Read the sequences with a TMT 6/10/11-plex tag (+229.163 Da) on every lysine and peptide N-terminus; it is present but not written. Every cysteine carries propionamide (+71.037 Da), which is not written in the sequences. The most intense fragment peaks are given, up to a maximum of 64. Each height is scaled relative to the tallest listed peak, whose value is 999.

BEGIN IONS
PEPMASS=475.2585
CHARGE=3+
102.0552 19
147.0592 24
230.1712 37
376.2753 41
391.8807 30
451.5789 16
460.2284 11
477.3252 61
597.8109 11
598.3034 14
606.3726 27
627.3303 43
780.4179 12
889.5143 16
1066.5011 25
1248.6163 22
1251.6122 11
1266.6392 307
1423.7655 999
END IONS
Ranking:
* ERECETK | 90%
Modifications: only the fixed ones; Monoisotopic mass: 1422.7543 Da; Bond coverage: 4 of 6; From protein: Disheveled-associated activator of morphogenesis 2 (Daam2, Q80U19); Position in protein: 466-472; Organism: Mus musculus; Measured neutral mass: 1422.754 Da; Residues the ladder does not order: E1-E3
Peaks accounted for:
376.28	y1
477.33	y2
606.37	y3
780.42	y4
627.33	b3-NH3
1423.77	p
102.06	imm. E
230.17	intact tag

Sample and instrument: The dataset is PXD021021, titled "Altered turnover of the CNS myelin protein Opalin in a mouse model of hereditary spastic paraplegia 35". The sample comes from Mus musculus. The sample: material: brain myelin; mixed conditions: wild type and FA2H knockout at 6, 13 and 17 months. The protease used was trypsin. Note that the instrument was LTQ Orbitrap Velos. Where isotope peaks gave a fragment's charge, it was converted to its singly charged m/z.